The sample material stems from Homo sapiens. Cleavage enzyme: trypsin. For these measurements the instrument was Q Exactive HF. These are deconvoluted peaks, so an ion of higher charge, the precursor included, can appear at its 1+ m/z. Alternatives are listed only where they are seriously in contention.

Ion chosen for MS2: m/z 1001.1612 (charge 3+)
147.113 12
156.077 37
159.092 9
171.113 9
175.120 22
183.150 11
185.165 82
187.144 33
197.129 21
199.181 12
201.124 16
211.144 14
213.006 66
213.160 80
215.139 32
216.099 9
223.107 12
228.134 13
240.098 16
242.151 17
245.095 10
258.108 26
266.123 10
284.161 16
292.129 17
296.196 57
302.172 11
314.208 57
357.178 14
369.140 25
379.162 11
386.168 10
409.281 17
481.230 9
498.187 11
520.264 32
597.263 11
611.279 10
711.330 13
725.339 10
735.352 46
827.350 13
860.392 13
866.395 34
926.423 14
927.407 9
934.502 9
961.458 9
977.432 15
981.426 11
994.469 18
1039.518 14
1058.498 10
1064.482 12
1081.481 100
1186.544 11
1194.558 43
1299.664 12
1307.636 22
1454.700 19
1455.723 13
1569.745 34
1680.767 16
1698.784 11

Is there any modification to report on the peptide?
None.

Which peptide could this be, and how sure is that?
VITLSYQEQELQDFLLSQMSQHQVH
ID confidence: 99%

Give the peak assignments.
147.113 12 n/a
156.077 37 y1
159.092 9 n/a
171.113 9 n/a
175.120 22 n/a
183.150 11 n/a
185.165 82 a2
187.144 33 internal IT-CO
197.129 21 internal IT-H2O
199.181 12 n/a
201.124 16 internal LS
211.144 14 n/a
213.006 66 n/a
213.160 80 b2
215.139 32 internal IT
216.099 9 internal SQ
223.107 12 n/a
228.134 13 internal QV
240.098 16 internal QE-H2O
242.151 17 internal LQ
245.095 10 n/a
258.108 26 internal QE
266.123 10 internal QH
284.161 16 internal TLS-H2O
292.129 17 internal YQ
296.196 57 b3-H2O
302.172 11 internal TLS
314.208 57 b3
357.178 14 internal LQD
369.140 25 n/a
379.162 11 internal SYQ
386.168 10 internal QEQ
409.281 17 b4-H2O
481.230 9 n/a
498.187 11 n/a
520.264 32 y4
597.263 11 n/a
611.279 10 n/a
711.330 13 n/a
725.339 10 n/a
735.352 46 y6
827.350 13 n/a
860.392 13 n/a
866.395 34 y7
926.423 14 n/a
927.407 9 n/a
934.502 9 b8
961.458 9 y16-H2O 2+
977.432 15 y8-NH3
981.426 11 n/a
994.469 18 y8
1039.518 14 n/a
1058.498 10 n/a
1064.482 12 n/a
1081.481 100 y9
1186.544 11 n/a
1194.558 43 y10
1299.664 12 n/a
1307.636 22 y11
1454.700 19 y12
1455.723 13 n/a
1569.745 34 y13
1680.767 16 y14-NH3
1698.784 11 n/a

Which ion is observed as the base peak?
The identity of the m/z 1081.481 peak is y9: the last 9 residues (SQMSQHQVH), charge 1+.

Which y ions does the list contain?
y1, y4, y6, y7, y8, y9, y10, y11, y12 and y13.

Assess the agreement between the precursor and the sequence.
The expected m/z is 1001.1623, making the error -1.1 ppm.

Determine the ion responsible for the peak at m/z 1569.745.
The identity of the m/z 1569.745 peak is y13: the last 13 residues (DFLLSQMSQHQVH), charge 1+.